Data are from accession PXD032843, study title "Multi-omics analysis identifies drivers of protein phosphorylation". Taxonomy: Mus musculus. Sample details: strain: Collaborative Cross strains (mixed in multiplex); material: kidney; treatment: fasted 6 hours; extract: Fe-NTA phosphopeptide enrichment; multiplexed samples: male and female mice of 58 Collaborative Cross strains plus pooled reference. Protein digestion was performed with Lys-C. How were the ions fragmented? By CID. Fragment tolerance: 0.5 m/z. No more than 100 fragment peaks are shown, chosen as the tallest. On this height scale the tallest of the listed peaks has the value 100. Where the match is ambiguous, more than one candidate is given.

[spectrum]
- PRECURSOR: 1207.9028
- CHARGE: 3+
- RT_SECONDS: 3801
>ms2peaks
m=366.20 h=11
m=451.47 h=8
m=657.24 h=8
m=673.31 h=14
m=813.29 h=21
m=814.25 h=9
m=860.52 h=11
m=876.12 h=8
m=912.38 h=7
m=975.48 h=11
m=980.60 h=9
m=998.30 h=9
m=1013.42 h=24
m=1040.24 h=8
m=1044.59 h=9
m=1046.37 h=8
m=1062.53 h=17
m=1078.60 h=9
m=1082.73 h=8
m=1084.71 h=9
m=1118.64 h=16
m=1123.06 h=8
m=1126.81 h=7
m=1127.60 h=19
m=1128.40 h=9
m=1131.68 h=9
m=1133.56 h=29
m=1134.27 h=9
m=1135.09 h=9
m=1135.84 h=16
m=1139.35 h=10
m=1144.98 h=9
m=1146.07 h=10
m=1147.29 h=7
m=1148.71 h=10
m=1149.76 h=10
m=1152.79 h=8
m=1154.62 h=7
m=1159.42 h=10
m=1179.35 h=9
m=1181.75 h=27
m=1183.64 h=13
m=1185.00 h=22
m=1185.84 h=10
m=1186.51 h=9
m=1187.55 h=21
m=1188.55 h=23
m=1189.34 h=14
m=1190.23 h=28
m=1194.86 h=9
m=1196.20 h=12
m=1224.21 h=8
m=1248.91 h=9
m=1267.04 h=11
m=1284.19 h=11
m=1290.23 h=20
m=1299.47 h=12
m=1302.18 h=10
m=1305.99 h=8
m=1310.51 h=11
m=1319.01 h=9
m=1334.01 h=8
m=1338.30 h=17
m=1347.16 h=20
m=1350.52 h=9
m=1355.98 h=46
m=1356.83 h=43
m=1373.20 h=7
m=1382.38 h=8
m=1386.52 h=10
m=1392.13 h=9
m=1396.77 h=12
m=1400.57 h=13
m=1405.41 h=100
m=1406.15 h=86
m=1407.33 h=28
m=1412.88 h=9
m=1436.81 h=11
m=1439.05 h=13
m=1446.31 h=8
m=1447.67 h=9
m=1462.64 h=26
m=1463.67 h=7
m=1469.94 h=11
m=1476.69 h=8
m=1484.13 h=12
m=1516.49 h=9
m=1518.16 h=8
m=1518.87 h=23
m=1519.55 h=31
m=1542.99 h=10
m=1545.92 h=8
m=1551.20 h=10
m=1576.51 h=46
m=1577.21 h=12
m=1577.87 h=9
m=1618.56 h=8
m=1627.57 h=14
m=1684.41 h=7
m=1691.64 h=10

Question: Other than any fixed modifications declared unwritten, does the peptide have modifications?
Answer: Yes, the peptide bears a TMTpro tag on the N-terminus, phosphorylation on S1 and a TMTpro tag on K10.

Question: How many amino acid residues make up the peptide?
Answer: Residues: 26.

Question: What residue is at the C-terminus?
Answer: That is serine (S).

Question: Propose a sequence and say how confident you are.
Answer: {"[TMTpro]-S[Phospho]PPPPEEEAK[TMTpro]DEEEDQTLVNLDTYTS": "99%"}

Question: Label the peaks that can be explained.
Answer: 813.29 = y7 | 912.38 = y8 | 1627.57 = y14 | 1152.79 = y17(2+) | 860.52 = b5 | 876.12 = b10(2+) | 1062.53 = b13(2+) | 1248.91 = b16(2+) | 1405.41 = b19(2+) | 1518.87 = b21(2+) | 1576.51 = b22(2+) | 1013.42 = b13-H3PO4(2+) | 1135.84 = b15-H3PO4(2+) | 1577.87 = b23-H3PO4(2+) | 1355.98 = b18(2+) or b19-H3PO4(2+) | 1469.94 = b21-H3PO4(2+) or y23-H2O(2+) | 814.25 = y7+i

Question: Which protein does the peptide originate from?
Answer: Heterogeneous nuclear ribonucleoprotein U-like protein 2 (Hnrnpul2, Q00PI9), residues 226 to 251.

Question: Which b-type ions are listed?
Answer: b5, b10, b13, b16, b19, b21 and b22.